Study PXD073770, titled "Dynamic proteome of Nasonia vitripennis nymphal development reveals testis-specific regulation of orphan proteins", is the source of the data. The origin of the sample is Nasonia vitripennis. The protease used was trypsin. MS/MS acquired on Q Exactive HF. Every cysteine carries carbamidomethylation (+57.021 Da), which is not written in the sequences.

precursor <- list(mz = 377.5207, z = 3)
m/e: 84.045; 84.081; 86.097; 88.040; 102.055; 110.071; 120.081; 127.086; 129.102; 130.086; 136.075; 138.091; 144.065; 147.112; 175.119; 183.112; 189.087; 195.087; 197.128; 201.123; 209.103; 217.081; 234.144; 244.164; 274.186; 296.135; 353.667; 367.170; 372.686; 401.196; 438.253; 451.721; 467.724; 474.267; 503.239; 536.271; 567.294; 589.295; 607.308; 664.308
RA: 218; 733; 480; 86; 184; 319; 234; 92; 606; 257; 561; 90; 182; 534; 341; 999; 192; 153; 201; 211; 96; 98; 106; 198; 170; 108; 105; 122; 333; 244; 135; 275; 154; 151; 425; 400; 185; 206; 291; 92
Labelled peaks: 147.11: y1 | 536.27: y4 | 607.31: y5 | 372.69: y6^2 | 401.20: y7^2 | 451.72: y8^2 | 129.10: y1-H2O | 130.09: y1-NH3 | 589.30: y5-H2O | 102.06: a1 | 201.12: a2 | 296.14: internal TGH | 367.17: internal TGHA | 84.05: immonium E-H2O | 84.08: immonium K-NH3 | 110.07: immonium H | 136.08: immonium Y
Possible peptides:
- EVTGHAPYEK | 0.99
Modifications: none | Intensity explained: 53% | Bonds covered: 6 of 9